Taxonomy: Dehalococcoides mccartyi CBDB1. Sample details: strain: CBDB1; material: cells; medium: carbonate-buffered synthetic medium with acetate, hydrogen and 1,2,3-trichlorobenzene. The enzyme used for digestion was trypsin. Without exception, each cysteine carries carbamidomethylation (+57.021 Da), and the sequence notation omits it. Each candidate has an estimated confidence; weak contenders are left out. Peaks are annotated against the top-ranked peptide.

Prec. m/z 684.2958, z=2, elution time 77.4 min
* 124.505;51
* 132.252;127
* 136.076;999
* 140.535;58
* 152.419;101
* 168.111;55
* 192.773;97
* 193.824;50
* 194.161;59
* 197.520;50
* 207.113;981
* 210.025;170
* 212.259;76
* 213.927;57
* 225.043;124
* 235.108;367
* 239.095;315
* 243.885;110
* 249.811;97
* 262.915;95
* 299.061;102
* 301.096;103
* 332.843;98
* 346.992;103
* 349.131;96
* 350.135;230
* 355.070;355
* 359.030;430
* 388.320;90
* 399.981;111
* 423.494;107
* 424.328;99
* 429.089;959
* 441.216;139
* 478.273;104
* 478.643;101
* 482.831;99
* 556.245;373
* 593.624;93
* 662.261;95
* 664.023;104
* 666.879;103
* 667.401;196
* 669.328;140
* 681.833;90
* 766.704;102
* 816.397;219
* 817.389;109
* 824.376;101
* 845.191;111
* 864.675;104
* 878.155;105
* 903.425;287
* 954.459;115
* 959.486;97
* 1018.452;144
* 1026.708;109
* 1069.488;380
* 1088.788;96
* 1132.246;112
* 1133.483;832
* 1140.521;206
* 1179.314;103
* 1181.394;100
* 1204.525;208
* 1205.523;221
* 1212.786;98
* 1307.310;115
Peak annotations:
441.216 → y3
556.245 → y4
669.328 → y5
816.397 → y6
903.425 → y7
1018.452 → y8
1133.483 → y9
1204.525 → y10
235.108 → b2
350.135 → b3
954.459 → y8-CH4SO
1069.488 → y9-CH4SO
1140.521 → y10-CH4SO
207.113 → a2
136.076 → imm Y
1205.523 → y10 iso1
Likeliest peptide: YADDSFIDM(ox)FK [99%]
Mods: oxidation on M9
Precursor mass error: +1.4 ppm
Matched intensity: 46%
Cleavages seen: 8 of 10
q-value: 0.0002
Protein match: Deoxycytidylate deaminase (cbdbA365, A0A916KLV2)
Position in protein: 127-137
Measured neutral mass: 1366.577 Da
Order taken from the database: M9-K11